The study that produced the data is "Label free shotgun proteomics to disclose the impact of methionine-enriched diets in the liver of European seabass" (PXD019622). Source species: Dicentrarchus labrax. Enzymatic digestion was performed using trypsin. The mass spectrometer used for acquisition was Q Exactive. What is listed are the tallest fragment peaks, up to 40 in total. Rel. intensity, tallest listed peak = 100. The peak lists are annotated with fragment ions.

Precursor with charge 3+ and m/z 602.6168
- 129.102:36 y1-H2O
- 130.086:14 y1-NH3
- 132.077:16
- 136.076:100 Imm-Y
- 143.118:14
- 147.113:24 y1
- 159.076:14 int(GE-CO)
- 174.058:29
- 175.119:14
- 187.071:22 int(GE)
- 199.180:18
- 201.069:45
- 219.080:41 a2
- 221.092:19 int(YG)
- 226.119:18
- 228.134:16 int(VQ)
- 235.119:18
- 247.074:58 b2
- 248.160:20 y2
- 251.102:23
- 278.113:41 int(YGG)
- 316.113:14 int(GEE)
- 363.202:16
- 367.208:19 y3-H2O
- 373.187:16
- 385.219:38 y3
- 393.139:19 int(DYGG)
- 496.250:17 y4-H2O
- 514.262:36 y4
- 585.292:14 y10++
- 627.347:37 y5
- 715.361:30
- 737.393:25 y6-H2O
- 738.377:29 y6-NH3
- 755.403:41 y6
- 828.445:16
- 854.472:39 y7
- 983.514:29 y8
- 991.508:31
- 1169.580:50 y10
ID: MDYGGLGEEVQIEHTK (0.99)
Formula: C77H120N20O28S
Mass error: -0.9 ppm
Bonds covered: 10 of 15
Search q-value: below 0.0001